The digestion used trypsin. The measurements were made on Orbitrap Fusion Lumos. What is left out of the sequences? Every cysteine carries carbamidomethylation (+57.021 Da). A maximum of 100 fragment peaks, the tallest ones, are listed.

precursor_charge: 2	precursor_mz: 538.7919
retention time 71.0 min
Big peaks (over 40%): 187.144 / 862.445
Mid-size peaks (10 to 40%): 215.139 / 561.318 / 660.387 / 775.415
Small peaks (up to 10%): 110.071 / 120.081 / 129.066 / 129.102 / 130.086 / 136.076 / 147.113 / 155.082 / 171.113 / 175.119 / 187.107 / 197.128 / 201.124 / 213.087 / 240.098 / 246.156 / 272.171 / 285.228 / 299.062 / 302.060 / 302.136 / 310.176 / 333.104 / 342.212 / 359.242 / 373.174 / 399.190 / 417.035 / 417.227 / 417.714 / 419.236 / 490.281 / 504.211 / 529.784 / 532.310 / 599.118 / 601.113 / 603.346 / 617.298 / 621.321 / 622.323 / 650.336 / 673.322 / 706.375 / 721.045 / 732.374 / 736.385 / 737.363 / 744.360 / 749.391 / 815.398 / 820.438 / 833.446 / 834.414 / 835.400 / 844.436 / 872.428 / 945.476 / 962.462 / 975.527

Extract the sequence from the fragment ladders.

A precursor at m/z 538.7919 with charge 2+ means a neutral mass of 1075.569 Da.

In the y series, reading runs from the C-terminus and begins at water plus a proton (19.018):
y1 175.119: +156.101 = R
y2 246.156: +71.037 = A
y3 359.242: +113.086 = L/I
y4 490.281: +131.039 = M
y5 561.318: +71.037 = A
y6 660.387: +99.069 = V
y7 775.415: +115.028 = D
y8 862.445: +87.030 = S
y9 975.527: +113.082 = L/I
MH+ - last y ion: 101.05 = T

The peptide assignment is TLSDVAMLAR, for which the calculated mass is 1075.570 Da. Caveat: nothing in these steps tells L from I.

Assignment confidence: 0.99
Fragment annotation: y1 at 175.119, y2 at 246.156, y3 at 359.242, y4 at 490.281, y5 at 561.318, y6 at 660.387, y7 at 775.415, y8 at 862.445, y9 at 975.527, b2 at 215.139, y3-NH3 at 342.212, y8-H2O at 844.436, b2-H2O at 197.128, b4-H2O at 399.190, a2 at 187.144, prec-H2O++ at 529.784, internal VA at 171.113, internal LS at 201.124, internal SDV at 302.136, internal SDVA at 373.174